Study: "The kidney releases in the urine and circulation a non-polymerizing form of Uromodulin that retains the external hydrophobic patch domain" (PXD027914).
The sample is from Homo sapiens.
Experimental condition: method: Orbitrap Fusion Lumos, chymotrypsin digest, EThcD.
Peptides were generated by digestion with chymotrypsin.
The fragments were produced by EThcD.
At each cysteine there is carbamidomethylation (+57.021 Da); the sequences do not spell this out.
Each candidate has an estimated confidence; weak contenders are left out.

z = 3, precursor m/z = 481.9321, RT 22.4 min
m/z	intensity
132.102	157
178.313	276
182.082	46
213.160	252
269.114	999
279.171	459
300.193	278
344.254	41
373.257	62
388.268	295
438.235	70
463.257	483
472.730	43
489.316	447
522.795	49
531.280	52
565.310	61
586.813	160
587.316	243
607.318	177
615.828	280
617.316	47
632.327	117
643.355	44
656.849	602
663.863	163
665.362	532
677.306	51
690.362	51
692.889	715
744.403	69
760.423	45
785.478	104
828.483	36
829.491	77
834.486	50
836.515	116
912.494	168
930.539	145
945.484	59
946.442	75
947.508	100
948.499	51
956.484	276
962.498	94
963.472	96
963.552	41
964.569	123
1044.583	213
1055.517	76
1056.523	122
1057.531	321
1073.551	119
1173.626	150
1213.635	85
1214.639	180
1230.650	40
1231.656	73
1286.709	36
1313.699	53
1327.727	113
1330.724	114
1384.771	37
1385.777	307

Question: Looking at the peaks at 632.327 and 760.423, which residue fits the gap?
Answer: The separation is 128.096, consistent with lysine (K) at residue mass 128.095.

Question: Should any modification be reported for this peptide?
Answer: No modification to report.

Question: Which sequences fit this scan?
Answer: TIRTDPKTNEGVL (prob. 99%)

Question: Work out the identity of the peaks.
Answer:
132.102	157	y1
178.313	276	unknown
182.082	46	unknown
213.160	252	y2-H2O
269.114	999	unknown
279.171	459	unknown
300.193	278	unknown
344.254	41	unknown
373.257	62	unknown
388.268	295	c3
438.235	70	unknown
463.257	483	unknown
472.730	43	unknown
489.316	447	c4
522.795	49	c9²⁺
531.280	52	y5
565.310	61	unknown
586.813	160	unknown
587.316	243	b5
607.318	177	b11²⁺
615.828	280	c11²⁺
617.316	47	z6+H
632.327	117	y6
643.355	44	unknown
656.849	602	b12²⁺
663.863	163	z12²⁺
665.362	532	c12²⁺
677.306	51	unknown
690.362	51	unknown
692.889	715	unknown
744.403	69	z7
760.423	45	y7
785.478	104	unknown
828.483	36	c7-H
829.491	77	c7
834.486	50	unknown
836.515	116	unknown
912.494	168	unknown
930.539	145	c8
945.484	59	unknown
946.442	75	unknown
947.508	100	unknown
948.499	51	unknown
956.484	276	z9
962.498	94	unknown
963.472	96	unknown
963.552	41	unknown
964.569	123	unknown
1044.583	213	c9
1055.517	76	unknown
1056.523	122	y10-NH3
1057.531	321	z10
1073.551	119	y10
1173.626	150	c10
1213.635	85	unknown
1214.639	180	z11+H
1230.650	40	c11
1231.656	73	unknown
1286.709	36	unknown
1313.699	53	unknown
1327.727	113	z12+H
1330.724	114	unknown
1384.771	37	unknown
1385.777	307	unknown